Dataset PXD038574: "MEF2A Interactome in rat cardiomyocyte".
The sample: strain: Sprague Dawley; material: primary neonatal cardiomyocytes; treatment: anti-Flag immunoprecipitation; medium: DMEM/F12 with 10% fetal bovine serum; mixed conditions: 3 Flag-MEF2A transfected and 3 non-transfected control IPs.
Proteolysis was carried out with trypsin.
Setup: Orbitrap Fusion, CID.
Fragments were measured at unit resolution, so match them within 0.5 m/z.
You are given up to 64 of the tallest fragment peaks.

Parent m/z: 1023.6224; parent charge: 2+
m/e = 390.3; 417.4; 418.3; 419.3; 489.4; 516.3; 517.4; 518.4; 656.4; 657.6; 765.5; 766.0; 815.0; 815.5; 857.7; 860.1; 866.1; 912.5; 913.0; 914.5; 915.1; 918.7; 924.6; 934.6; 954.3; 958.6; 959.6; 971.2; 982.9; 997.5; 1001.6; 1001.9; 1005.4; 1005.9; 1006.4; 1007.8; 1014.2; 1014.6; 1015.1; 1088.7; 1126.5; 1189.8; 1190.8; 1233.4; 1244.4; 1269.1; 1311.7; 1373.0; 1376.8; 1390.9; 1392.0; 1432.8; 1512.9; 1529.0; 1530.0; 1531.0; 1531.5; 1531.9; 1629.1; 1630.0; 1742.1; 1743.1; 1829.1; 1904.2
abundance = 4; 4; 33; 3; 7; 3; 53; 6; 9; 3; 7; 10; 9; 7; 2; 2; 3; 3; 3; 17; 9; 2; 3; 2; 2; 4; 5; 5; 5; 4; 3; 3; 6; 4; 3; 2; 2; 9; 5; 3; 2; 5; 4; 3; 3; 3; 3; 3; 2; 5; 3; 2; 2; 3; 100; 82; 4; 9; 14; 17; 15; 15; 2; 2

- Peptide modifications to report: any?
  Yes, the peptide has an iTRAQ 8-plex tag on the N-terminus and an iTRAQ 8-plex tag on K7.

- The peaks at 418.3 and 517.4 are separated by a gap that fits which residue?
  Peak-to-peak difference 99.1; matches valine (V), residue mass 99.1.

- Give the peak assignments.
  656.4,y6
1088.7,y7 +K[iTRAQ8plex]
1189.8,y8 +T
1432.8,y10 +GW
1530.0,y11 +P
765.5,y11^2+
1629.1,y12 +V
815.0,y12^2+
418.3,b1 +[iTRAQ8plex]-L
517.4,b2 +V
958.6,b6
1390.9,b7 +K[iTRAQ8plex]
1512.9,y11-NH3
1373.0,b7-H2O
390.3,a1
489.4,a2
1014.6,p-H2O^2+
419.3,b1 13C
518.4,b2 13C
657.6,y6 13C
1190.8,y8 13C
1392.0,b7 13C
1531.0,y11 13C
1630.0,y12 13C

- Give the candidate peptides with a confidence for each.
  [iTRAQ8plex]-LVPGWTK[iTRAQ8plex]PITIGR
Confidence: very high

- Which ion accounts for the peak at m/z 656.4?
  The peak at m/z 656.4 comes from y6, that is, the last 6 residues (PITIGR), charge 1+.

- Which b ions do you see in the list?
  b1, b2, b6 and b7.

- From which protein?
  Isocitrate dehydrogenase [NADP], mitochondrial (Idh2, P56574), residues 160 to 172.

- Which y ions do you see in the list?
  y6, y7, y8, y10, y11 and y12.